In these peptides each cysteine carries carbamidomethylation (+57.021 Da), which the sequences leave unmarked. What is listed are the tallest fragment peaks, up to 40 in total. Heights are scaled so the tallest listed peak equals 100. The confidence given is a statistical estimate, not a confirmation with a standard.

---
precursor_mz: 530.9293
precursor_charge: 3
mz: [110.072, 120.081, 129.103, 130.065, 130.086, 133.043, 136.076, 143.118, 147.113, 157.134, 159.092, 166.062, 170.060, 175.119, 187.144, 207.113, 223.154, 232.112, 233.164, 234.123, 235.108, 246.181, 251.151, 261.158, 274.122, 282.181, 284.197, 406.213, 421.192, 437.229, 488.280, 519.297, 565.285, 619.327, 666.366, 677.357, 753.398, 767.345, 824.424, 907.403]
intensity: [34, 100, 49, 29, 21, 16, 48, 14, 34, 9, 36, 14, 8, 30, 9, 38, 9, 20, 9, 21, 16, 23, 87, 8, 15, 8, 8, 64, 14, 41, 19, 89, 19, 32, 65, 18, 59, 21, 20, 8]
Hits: {"LHWQSDASFLCVK": "very strong, 99%"}
Modified residues: only the fixed ones
Chemical formula: C72H107N19O20S
Calculated monoisotopic mass: 1589.7660 Da
Explained intensity: 74%
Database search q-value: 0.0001
Protein match: Eukaryotic translation initiation factor 3 subunit B (PRT1, A0A2J8DTU9)
Measured neutral mass: 1589.766 Da
Order taken from the database: L1-H2, S5-D6
Identified fragments: 147.113 is y1; 246.181 is y2; 406.213 is y3; 519.297 is y4; 666.366 is y5; 753.398 is y6; 251.151 is b2; 437.229 is b3; 565.285 is b4; 767.345 is b6; 129.103 is y1-H2O; 130.086 is y1-NH3; 907.403 is b8-H2O; 223.154 is a2; 207.113 is int SF-CO; 233.164 is int FL-CO; 235.108 is int SF; 261.158 is int FL; 274.122 is int LC; 421.192 is int FLC; 110.072 is Imm-H; 120.081 is Imm-F; 133.043 is Imm-C(cam); 159.092 is Imm-W

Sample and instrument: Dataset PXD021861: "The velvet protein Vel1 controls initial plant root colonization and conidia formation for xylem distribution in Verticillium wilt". Species: Verticillium dahliae JR2. The sample: strain: JR2; material: mycelium; medium: potato dextrose medium; time: 72 h growth; extract: GFP-Trap affinity pull-down. The protease used was trypsin. MS/MS acquired on Q Exactive HF. Charge deconvolution was applied to those fragments whose charge was readable.